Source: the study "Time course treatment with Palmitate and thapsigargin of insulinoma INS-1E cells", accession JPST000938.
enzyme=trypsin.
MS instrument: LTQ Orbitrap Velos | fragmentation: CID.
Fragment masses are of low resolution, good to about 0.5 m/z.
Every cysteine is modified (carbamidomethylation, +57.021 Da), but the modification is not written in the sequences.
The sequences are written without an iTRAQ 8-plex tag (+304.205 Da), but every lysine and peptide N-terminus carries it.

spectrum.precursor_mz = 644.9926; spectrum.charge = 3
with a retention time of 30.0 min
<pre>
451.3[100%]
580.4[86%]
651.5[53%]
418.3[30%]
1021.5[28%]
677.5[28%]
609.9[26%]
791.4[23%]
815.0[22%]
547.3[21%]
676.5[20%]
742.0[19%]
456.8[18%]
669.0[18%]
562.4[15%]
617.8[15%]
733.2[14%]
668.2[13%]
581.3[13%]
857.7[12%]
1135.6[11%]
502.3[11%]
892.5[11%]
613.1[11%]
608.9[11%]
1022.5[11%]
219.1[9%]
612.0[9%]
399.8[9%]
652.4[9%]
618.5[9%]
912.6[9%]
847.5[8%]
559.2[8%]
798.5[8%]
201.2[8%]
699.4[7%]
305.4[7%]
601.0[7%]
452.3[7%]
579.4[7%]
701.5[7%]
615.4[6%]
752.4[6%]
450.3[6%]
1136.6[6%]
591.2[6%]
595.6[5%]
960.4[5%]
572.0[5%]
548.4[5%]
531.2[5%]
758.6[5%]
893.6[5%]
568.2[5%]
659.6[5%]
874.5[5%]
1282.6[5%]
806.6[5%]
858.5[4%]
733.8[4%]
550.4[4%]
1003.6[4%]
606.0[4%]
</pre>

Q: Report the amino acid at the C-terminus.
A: Residue: lysine (K).

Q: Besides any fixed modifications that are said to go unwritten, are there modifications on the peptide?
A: Yes, it is modified: oxidation on M8.

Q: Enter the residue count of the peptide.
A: 11 amino acid residues.

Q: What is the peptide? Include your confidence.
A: IEEDTENM(ox)AEK
Match confidence: 0.99

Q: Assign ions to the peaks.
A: 451.3 (y1), 580.4 (y2), 651.5 (y3), 418.3 (b1), 1021.5 (b6), 677.5 (b9^2), 791.4 (b4), 547.3 (b2), 676.5 (b3), 742.0 (b10^2), 456.8 (y5^2), 562.4 (y2-H2O), 581.3 (y2+i), 1135.6 (b7), 502.3 (b6-H2O^2), 892.5 (b5), 1022.5 (b6+i), 399.8 (y4^2), 652.4 (y3+i), 912.6 (y5), 559.2 (b7-H2O^2), 798.5 (y4), 452.3 (y1+i), 1136.6 (b7+i), 572.0 (y7^2), 548.4 (b2+i), 758.6 (y10^2), 893.6 (b5+i), 874.5 (b5-H2O), 1282.6 (b8), 1003.6 (b6-H2O)

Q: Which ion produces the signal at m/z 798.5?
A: The signal at m/z 798.5 is annotated y4: the last 4 residues (MAEK), charge 1+.

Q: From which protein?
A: VPS37B subunit of ESCRT-I (Vps37b, A0A8I6ACY9, Rattus norvegicus), residues 122 to 132.